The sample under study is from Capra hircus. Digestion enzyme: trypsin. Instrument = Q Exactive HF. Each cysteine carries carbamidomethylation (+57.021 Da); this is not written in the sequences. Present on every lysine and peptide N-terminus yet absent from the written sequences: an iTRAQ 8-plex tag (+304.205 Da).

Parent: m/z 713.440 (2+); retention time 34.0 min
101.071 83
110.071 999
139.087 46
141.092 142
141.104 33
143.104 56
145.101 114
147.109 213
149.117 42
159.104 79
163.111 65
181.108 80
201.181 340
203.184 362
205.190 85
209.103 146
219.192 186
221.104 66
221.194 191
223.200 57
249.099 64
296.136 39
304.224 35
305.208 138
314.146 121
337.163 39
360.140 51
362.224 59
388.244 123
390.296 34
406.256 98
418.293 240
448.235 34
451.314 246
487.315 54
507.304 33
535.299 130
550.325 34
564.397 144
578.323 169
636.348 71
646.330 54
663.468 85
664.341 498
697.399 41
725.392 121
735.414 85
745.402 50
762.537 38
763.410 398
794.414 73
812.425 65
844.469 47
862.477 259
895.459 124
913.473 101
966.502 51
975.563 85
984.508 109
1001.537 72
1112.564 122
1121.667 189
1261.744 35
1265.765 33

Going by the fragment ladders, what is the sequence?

Given a precursor m/z of 713.440 and a charge of 2+, the neutral mass equals 1424.865 Da.

y ions in order from the C-terminus, measured from water plus a proton (19.018):
y1 451.314: +432.296 = K(+304.21)
y2 564.397: +113.083 = L/I
y3 663.468: +99.071 = V
y4 762.537: +99.069 = V
From the last y ion to the intact peptide (MH+): 663.34 = a stretch of undetermined residues

b-ion series, N-terminus onward, starting at 1.007 (a proton):
b1 406.256: +405.249 = T with the terminal +304.21
b2 535.299: +129.043 = E
b3 664.341: +129.042 = E
b4 763.410: +99.069 = V
b5 862.477: +99.067 = V
b6 975.563: +113.086 = L/I
Subtract the last b ion from the whole peptide (MH+, less water): 432.30 = K(+304.21)

So the match is TEEVVLK, and its mass works out to 1424.870 Da. Note that the steps do not separate L from I.

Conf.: 99%
Fragment matches: 451.314 (y1), 564.397 (y2), 663.468 (y3), 762.537 (y4), 406.256 (b1), 535.299 (b2), 664.341 (b3), 763.410 (b4), 862.477 (b5), 975.563 (b6), 646.330 (b3-H2O), 745.402 (b4-H2O), 844.469 (b5-H2O), 507.304 (a2), 636.348 (a3), 735.414 (a4), 305.208 (whole tag)